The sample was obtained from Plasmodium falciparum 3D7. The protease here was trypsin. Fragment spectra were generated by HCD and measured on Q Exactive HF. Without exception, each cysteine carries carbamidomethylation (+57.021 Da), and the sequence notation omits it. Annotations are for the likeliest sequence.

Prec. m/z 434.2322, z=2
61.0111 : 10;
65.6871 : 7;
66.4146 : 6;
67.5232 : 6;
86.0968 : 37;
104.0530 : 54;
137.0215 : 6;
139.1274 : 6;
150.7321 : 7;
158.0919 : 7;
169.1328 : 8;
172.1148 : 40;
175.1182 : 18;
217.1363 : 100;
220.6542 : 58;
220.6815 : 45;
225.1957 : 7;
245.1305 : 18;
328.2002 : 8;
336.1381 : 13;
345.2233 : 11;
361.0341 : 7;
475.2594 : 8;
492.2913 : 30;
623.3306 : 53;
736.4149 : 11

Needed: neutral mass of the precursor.
Applying (m/z − 1.00728) × 2 yields 866.450 Da.

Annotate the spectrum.
  175.1182 y1
  345.2233 y3
  492.2913 y4
  623.3306 y5
  736.4149 y6
  245.1305 b2
  158.0919 y1-NH3
  328.2002 y3-NH3
  475.2594 y4-NH3
  217.1363 a2
  336.1381 int(MFG)
  86.0968 imm(L/I)
  104.0530 imm(M)

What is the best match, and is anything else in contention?
MLMFGLR
ID confidence: near certain
Other contenders: none found

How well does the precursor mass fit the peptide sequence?
The calculated m/z is 434.2326, so the error is -0.9 ppm.

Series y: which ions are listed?
y1, y3, y4, y5 and y6.

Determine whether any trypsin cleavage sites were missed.
No site was missed.

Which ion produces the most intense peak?
The annotation at m/z 217.1363 is a2, which stands for the first 2 residues (ML), charge 1+, minus CO.